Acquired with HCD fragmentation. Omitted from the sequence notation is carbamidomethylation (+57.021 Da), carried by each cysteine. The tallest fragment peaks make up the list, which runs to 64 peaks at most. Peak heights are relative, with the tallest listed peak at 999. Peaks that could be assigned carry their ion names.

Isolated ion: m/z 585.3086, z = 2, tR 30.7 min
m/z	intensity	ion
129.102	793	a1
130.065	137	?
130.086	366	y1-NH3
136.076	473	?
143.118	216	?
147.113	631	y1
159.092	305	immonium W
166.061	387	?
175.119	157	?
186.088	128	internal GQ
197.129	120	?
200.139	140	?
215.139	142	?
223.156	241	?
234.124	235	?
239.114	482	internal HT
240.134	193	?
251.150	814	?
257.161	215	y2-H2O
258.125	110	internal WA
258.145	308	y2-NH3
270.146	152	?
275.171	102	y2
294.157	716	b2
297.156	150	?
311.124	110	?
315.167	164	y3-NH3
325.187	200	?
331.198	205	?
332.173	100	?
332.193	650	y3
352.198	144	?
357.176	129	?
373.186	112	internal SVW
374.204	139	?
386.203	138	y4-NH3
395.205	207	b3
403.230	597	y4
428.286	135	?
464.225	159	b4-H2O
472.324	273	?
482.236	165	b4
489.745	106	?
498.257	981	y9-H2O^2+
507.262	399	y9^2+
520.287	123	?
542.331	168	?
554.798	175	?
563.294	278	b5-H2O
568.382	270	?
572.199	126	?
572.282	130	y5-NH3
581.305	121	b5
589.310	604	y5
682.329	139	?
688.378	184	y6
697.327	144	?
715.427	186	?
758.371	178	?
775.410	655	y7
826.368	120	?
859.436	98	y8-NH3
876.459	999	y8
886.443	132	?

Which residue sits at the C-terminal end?
Lysine, symbol K.

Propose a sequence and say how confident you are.
#1 [Carbamyl]-IHTSVWAGQK - 99%

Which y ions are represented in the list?
y1, y2, y3, y4, y5, y6, y7, y8 and y9.

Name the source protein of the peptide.
Pre-mRNA-processing-splicing factor 8 (PRPF8, Q6P2Q9), residues 1822 to 1831.

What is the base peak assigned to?
The ion observed at m/z 876.459 is y8. It represents the last 8 residues (TSVWAGQK), charge 1+.